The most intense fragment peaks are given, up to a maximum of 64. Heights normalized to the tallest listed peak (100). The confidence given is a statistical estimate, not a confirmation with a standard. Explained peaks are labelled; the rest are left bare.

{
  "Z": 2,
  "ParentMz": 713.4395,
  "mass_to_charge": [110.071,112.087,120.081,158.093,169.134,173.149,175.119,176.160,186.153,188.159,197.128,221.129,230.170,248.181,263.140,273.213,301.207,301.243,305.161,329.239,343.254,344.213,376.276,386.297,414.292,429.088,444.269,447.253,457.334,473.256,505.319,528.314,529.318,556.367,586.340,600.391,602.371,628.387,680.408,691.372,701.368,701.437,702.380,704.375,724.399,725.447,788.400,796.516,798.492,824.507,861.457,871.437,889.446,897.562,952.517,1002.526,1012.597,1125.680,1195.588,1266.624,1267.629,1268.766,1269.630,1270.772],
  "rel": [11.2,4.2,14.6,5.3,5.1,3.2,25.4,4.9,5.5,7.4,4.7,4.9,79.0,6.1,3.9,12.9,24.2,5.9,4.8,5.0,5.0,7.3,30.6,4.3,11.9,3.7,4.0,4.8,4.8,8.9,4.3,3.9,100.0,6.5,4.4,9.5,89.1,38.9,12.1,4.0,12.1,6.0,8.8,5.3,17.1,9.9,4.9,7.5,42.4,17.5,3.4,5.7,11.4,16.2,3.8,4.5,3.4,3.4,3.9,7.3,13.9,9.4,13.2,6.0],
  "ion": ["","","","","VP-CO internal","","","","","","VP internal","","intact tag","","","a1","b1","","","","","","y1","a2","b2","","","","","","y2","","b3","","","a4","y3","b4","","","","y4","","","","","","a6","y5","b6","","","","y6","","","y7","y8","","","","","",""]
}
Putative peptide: (+229.16)-ALDVPVPEK(+229.16)
ID confidence: 99%
Modifications: a TMT 6/10/11-plex tag on the N-terminus and a TMT 6/10/11-plex tag on K9 | Chemical formula: C60[13C]8H114N12[15N]2O18 | Monoisotopic mass: 1424.8645 Da | Cleavages seen: 8 of 8 | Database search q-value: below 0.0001 | Species: Rattus norvegicus | Residues whose order the peaks leave open: none

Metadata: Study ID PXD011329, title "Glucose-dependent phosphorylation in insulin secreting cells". This one is from Rattus norvegicus. The sample: strain: INS-1E; material: cell lysate; medium: Krebs-Ringer bicarbonate HEPES buffer; multiplexed conditions: high glucose 16.7 mM and low glucose 2.5 mM at 5, 30 and 60 min. Cleaved with trypsin. Measured on LTQ Orbitrap Elite.